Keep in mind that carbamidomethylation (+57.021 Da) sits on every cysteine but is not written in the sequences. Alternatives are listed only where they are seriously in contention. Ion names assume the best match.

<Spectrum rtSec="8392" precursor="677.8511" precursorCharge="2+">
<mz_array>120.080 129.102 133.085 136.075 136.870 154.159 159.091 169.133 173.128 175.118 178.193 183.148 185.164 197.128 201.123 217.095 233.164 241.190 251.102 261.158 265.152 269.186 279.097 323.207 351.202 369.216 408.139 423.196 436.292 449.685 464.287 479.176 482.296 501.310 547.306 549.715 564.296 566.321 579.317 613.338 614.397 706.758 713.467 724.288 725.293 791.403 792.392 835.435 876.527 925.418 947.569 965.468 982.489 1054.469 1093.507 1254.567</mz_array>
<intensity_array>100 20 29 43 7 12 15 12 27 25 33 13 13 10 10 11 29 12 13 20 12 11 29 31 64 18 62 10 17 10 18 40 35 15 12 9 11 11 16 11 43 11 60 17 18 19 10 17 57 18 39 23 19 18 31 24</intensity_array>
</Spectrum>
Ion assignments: y1 (175.118), y4 (501.310), y5 (614.397), y6 (713.467), y7 (876.527), y8 (947.569), b2 (279.097), b3 (408.139), b4 (479.176), a2 (251.102), imm Y (136.075)
Likeliest peptide: [+27.9949]-SYEAYVLNIVR (60%) / S[+27.9949]YEAYVLNIVR (25%)
From protein: Sodium/potassium-transporting ATPase subunit beta-1 (ATP1B1, P05026)
Protein positions: 97-107

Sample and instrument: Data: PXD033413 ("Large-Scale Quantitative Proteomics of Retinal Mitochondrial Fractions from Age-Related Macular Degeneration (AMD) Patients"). Sampled organism(s): Homo sapiens. Sample details: material: retinal pigment epithelium, organelle-enriched fraction; clinical group: no AMD (Minnesota Grading System stage 1). Proteins were subjected to digestion with trypsin. The data come from Orbitrap Fusion Lumos.